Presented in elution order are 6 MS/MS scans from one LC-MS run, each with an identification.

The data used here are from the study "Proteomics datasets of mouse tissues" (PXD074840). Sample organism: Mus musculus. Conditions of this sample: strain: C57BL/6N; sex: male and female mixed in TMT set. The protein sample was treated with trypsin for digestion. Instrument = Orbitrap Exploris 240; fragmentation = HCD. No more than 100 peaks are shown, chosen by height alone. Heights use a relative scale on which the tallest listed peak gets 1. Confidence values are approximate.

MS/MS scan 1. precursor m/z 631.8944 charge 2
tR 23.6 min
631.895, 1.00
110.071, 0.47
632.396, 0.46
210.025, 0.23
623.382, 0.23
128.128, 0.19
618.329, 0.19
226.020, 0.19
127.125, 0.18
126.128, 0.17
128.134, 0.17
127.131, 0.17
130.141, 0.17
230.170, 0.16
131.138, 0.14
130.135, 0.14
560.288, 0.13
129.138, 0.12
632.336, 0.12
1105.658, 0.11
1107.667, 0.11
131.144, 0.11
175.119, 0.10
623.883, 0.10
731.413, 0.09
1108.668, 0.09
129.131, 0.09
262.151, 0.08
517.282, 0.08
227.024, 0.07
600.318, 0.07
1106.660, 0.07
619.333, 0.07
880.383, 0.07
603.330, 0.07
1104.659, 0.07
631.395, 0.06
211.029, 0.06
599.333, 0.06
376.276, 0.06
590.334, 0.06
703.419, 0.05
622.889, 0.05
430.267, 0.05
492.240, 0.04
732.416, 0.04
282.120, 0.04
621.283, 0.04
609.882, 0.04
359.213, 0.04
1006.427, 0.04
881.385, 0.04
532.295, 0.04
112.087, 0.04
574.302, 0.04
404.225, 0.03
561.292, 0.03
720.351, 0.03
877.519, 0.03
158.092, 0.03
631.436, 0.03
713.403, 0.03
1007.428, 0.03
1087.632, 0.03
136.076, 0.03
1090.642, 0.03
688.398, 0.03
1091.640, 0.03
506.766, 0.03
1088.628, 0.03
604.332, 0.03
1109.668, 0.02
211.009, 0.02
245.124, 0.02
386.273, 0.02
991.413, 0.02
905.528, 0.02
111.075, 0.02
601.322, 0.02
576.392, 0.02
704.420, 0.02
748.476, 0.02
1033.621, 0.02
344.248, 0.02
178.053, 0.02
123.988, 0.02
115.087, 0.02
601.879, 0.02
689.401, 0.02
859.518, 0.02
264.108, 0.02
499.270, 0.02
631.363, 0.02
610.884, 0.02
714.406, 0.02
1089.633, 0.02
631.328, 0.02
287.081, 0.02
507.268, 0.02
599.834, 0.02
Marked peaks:
y1: 376.276
y3: 576.392
y5: 748.476
y6: 877.519
b1: 386.273
b3-NH3: 599.333
precursor-H2O²⁺: 622.889
precursor-NH3²⁺: 623.382
precursor²⁺: 631.895
immonium R-NH3: 112.087
intact tag: 230.170
reporter ion: 126.128
reporter ion: 127.125
reporter ion: 127.131
reporter ion: 128.128
reporter ion: 128.134
reporter ion: 129.131
reporter ion: 129.138
reporter ion: 130.135
reporter ion: 130.141
reporter ion: 131.138
reporter ion: 131.144
precursor-NH3²⁺+i: 623.883
precursor²⁺+i: 632.396
Leading candidate: (tmt)-RETASLK(tmt)
Conf.: strong, 90%
Also possible: none close
Modifications: a TMT 6/10/11-plex tag on the N-terminus and a TMT 6/10/11-plex tag on K7
Mass error: -1.4 ppm

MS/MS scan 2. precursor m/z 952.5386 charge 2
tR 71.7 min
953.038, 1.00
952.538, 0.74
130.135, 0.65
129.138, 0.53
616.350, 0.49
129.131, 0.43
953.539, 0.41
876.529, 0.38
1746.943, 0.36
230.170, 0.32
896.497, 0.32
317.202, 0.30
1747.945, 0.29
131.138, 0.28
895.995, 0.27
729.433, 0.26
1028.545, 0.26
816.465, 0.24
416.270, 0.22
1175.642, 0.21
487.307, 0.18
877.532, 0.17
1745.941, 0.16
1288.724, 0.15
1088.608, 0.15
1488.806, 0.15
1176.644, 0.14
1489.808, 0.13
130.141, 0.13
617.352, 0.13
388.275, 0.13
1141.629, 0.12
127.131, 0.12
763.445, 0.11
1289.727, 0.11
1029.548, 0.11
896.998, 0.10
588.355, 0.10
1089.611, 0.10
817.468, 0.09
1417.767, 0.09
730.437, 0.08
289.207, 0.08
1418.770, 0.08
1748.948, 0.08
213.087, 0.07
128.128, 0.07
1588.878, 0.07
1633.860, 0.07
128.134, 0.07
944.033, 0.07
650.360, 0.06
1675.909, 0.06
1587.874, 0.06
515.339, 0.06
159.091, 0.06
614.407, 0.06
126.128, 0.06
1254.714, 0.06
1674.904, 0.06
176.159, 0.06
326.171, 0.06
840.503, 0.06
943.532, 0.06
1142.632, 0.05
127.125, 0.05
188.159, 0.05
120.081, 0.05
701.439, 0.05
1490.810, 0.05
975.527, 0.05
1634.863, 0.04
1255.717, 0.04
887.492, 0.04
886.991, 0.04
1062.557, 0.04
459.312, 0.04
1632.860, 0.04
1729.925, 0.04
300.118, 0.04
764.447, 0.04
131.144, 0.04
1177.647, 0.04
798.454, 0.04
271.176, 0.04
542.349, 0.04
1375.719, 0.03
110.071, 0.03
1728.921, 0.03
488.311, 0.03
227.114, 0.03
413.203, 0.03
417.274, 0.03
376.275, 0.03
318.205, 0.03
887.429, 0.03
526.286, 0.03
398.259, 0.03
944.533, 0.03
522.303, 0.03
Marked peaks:
y4: 522.303
y5: 650.360
y6: 763.445
y7: 876.529
y9: 1088.608
y10: 1175.642
y11: 1288.724
y12: 1417.767
y13: 1488.806
y14: 1587.874
b1: 317.202
b2: 416.270
b3: 487.307
b4: 616.350
b5: 729.433
b6: 816.465
b8: 1028.545
b9: 1141.629
b10: 1254.714
b14²⁺: 886.991
y2-NH3: 271.176
b2-H2O: 398.259
b6-H2O: 798.454
a1: 289.207
a2: 388.275
a3: 459.312
a4: 588.355
a5: 701.439
precursor-H2O²⁺: 943.532
precursor²⁺: 952.538
internal PD: 213.087
internal SPD: 300.118
internal PDL: 326.171
internal ISPD: 413.203
immonium F: 120.081
intact tag: 230.170
reporter ion: 126.128
reporter ion: 127.125
reporter ion: 127.131
reporter ion: 128.128
reporter ion: 128.134
reporter ion: 129.131
reporter ion: 129.138
reporter ion: 130.135
reporter ion: 130.141
reporter ion: 131.138
reporter ion: 131.144
b1+i: 318.205
b2+i: 417.274
b3+i: 488.311
b4+i: 617.352
b5+i: 730.437
y6+i: 764.447
b6+i: 817.468
y7+i: 877.532
b14²⁺+i: 887.492
precursor-H2O²⁺+i: 944.033
precursor-H2O²⁺+2i: 944.533
precursor²⁺+i: 953.038
precursor²⁺+2i: 953.539
b8+i: 1029.548
y9+i: 1089.611
b9+i: 1142.632
y10+i: 1176.644
y10+2i: 1177.647
b10+i: 1255.717
y11+i: 1289.727
y12+i: 1418.770
y13+i: 1489.808
y13+2i: 1490.810
y14+i: 1588.878
Leading candidate: (tmt)-SVAEISPDLIQFSRL
Conf.: very strong, 99%
Also possible: none close
Modifications: a TMT 6/10/11-plex tag on the N-terminus
Mass error: +0.5 ppm

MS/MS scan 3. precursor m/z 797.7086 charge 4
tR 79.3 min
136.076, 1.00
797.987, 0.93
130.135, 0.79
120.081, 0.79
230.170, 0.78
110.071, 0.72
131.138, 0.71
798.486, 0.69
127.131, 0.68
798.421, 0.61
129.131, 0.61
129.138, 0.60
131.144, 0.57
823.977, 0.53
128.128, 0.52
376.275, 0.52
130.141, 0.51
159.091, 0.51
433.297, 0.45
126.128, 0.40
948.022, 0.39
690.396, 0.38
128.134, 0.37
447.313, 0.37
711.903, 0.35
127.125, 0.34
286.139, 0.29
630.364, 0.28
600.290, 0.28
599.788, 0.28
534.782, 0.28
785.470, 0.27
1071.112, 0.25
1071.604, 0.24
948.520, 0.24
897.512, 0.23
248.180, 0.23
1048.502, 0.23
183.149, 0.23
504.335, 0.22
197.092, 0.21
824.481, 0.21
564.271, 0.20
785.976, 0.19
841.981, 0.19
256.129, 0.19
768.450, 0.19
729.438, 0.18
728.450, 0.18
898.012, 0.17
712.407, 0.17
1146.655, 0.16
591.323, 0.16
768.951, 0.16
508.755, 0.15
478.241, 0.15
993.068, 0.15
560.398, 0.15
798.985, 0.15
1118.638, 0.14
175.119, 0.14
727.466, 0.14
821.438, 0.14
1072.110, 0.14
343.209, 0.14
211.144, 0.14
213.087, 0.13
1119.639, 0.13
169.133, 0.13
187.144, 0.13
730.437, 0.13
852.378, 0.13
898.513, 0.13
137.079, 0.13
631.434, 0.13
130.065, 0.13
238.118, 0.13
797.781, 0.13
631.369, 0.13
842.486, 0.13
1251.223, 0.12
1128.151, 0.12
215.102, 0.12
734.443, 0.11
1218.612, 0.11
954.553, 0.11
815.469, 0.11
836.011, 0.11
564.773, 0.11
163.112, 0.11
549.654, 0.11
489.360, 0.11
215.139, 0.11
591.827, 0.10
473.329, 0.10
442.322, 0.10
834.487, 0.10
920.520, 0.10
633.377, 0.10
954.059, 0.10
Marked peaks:
y1: 376.275
y2: 433.297
y3: 504.335
y4: 633.377
y5: 690.396
y6: 821.438
b4: 630.364
b10²⁺: 728.450
b11²⁺: 785.470
b15²⁺: 993.068
b17²⁺: 1071.112
b18-H2O²⁺: 1118.638
immonium F: 120.081
intact tag: 230.170
reporter ion: 126.128
reporter ion: 127.125
reporter ion: 127.131
reporter ion: 128.128
reporter ion: 128.134
reporter ion: 129.131
reporter ion: 129.138
reporter ion: 130.135
reporter ion: 130.141
reporter ion: 131.138
reporter ion: 131.144
b4+i: 631.369
b11²⁺+i: 785.976
b17²⁺+i: 1071.604
b17²⁺+2i: 1072.110
Leading candidate: (tmt)-ELTGLGNALK(tmt)NPFGNVGLLMGEAGK(tmt)
Conf.: very strong, 99%
Also possible: none close
Modifications: a TMT 6/10/11-plex tag on the N-terminus, a TMT 6/10/11-plex tag on K10 and a TMT 6/10/11-plex tag on K25
Mass error: +0.3 ppm

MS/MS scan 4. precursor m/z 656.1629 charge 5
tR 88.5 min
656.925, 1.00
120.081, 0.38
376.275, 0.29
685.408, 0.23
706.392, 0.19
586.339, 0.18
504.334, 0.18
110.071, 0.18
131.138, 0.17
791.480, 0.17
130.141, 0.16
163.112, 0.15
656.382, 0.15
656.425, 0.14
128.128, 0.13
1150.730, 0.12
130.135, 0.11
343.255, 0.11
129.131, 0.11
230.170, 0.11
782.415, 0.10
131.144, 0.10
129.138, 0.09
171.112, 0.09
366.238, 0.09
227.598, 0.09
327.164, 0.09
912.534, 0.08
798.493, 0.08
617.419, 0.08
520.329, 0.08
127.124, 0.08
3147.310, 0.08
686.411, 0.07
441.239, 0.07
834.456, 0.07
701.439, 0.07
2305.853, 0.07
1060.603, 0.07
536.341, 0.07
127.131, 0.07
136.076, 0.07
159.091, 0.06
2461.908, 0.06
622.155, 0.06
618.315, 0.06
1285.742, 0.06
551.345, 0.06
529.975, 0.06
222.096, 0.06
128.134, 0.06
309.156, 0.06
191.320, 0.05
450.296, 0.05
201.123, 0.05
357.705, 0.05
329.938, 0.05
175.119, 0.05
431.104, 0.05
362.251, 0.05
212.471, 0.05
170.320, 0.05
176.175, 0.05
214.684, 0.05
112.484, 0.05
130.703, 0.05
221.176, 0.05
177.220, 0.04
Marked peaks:
y1: 376.275
y2: 504.334
y3: 617.419
y5: 791.480
b3: 586.339
b4: 685.408
b5: 798.493
b6: 912.534
internal PTQ-H2O: 309.156
internal PTQ: 327.164
immonium F: 120.081
intact tag: 230.170
reporter ion: 127.124
reporter ion: 127.131
reporter ion: 128.128
reporter ion: 128.134
reporter ion: 129.131
reporter ion: 129.138
reporter ion: 130.135
reporter ion: 130.141
reporter ion: 131.138
reporter ion: 131.144
b4+i: 686.411
Leading candidate: (tmt)-NLEVLNFFNNQIEELPTQISSLQK(tmt)
Conf.: strong, 90%
Also possible: none close
Modifications: a TMT 6/10/11-plex tag on the N-terminus and a TMT 6/10/11-plex tag on K24
Mass error: -0.8 ppm

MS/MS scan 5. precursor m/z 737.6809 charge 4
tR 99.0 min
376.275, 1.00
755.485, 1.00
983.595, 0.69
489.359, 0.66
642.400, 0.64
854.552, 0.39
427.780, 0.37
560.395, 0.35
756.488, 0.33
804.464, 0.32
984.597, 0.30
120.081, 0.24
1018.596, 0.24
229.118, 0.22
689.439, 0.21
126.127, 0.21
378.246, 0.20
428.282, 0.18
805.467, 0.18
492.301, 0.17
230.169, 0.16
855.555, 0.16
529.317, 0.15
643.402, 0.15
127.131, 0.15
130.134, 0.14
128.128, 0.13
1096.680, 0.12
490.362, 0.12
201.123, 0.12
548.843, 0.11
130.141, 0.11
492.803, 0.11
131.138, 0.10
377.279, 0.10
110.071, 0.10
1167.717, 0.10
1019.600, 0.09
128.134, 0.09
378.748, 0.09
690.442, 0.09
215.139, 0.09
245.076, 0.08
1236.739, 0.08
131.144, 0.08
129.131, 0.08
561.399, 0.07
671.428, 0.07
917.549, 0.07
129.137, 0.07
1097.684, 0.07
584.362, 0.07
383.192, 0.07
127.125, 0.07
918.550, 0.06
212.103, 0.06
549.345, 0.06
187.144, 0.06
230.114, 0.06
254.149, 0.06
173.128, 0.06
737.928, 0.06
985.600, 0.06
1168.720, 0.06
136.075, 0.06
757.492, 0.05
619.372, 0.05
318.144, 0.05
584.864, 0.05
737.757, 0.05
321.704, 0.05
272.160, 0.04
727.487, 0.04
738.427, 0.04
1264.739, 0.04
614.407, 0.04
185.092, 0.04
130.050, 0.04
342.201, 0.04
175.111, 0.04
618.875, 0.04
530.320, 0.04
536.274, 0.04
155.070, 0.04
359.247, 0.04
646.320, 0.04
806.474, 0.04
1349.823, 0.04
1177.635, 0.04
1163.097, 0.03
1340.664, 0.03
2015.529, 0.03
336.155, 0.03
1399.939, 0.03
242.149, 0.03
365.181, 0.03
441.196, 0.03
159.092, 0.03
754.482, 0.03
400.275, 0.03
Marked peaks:
y1: 376.275
y2: 489.359
y3: 560.395
y4: 689.439
y5: 804.464
y6: 917.549
y7: 1018.596
y9: 1264.739
b2: 400.275
b3: 529.317
b4: 642.400
b5: 755.485
b6: 854.552
b7: 983.595
b8: 1096.680
b9: 1167.717
y1-NH3: 359.247
y4-H2O: 671.428
b10-H2O: 1236.739
b11-H2O: 1349.823
a4: 614.407
a5: 727.487
internal SL-CO: 173.128
internal TL-CO: 187.144
internal SL: 201.123
internal QT-H2O: 212.103
internal TL: 215.139
internal VE: 229.118
internal QT: 230.114
internal LQ: 242.149
internal DE: 245.076
internal LAS-H2O: 254.149
internal LAS: 272.160
internal TSF-H2O: 318.144
internal TSF: 336.155
internal VEL: 342.201
immonium F: 120.081
intact tag: 230.169
reporter ion: 126.127
reporter ion: 127.125
reporter ion: 127.131
reporter ion: 128.128
reporter ion: 128.134
reporter ion: 129.131
reporter ion: 129.137
reporter ion: 130.134
reporter ion: 130.141
reporter ion: 131.138
reporter ion: 131.144
y1+i: 377.279
y2+i: 490.362
b3+i: 530.320
y3+i: 561.399
b4+i: 643.402
y4+i: 690.442
b5+i: 756.488
b5+2i: 757.492
y5+i: 805.467
y5+2i: 806.474
b6+i: 855.555
y6+i: 918.550
b7+i: 984.597
b7+2i: 985.600
y7+i: 1019.600
b8+i: 1097.684
b9+i: 1168.720
Leading candidate: (tmt)-AVELLVELASLQTSFVTLDEAIK(tmt)
Conf.: very strong, 99%
Also possible: none close
Modifications: a TMT 6/10/11-plex tag on the N-terminus and a TMT 6/10/11-plex tag on K23
Mass error: +0.3 ppm

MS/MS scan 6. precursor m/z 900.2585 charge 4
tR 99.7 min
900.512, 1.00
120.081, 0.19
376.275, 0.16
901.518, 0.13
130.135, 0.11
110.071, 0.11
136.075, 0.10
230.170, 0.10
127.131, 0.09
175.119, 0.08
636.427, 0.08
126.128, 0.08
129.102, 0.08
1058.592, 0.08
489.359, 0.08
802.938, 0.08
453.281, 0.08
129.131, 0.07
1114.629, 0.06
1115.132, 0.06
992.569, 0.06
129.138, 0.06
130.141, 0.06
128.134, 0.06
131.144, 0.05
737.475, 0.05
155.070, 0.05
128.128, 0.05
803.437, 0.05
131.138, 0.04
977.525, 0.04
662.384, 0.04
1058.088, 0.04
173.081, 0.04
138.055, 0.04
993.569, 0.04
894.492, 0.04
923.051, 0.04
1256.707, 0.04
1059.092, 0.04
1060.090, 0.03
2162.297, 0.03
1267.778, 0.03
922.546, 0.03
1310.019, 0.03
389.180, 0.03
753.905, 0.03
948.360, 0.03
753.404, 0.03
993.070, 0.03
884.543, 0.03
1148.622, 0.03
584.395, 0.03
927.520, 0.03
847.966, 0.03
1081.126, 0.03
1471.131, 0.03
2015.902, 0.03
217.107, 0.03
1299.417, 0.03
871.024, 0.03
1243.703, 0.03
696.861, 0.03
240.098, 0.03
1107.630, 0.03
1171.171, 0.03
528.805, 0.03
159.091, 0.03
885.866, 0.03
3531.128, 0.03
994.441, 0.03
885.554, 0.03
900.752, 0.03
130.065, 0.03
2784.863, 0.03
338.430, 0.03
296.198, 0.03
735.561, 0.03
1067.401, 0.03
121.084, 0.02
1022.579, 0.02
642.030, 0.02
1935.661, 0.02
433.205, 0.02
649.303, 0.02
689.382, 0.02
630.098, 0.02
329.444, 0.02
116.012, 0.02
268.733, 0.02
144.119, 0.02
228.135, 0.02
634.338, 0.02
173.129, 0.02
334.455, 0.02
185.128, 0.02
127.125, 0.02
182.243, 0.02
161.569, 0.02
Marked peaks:
y1: 376.275
y2: 489.359
y3: 636.427
y4: 737.475
y5: 884.543
b3: 584.395
b11²⁺: 871.024
b13²⁺: 992.569
b14²⁺: 1058.088
b15²⁺: 1114.629
b16²⁺: 1171.171
b19²⁺: 1256.707
internal IGG: 228.135
immonium F: 120.081
intact tag: 230.170
reporter ion: 126.128
reporter ion: 127.125
reporter ion: 127.131
reporter ion: 128.128
reporter ion: 128.134
reporter ion: 129.131
reporter ion: 129.138
reporter ion: 130.135
reporter ion: 130.141
reporter ion: 131.138
reporter ion: 131.144
immonium F+i: 121.084
y5+i: 885.554
b13²⁺+i: 993.070
b13²⁺+2i: 993.569
b14²⁺+i: 1058.592
b14²⁺+2i: 1059.092
b15²⁺+i: 1115.132
Leading candidate: (tmt)-IQLINNMLDK(tmt)VNEMIIGGGMAFTFLK(tmt)
Conf.: strong, 90%
Also possible: none close
Modifications: a TMT 6/10/11-plex tag on the N-terminus, a TMT 6/10/11-plex tag on K10 and a TMT 6/10/11-plex tag on K26
Mass error: -1.6 ppm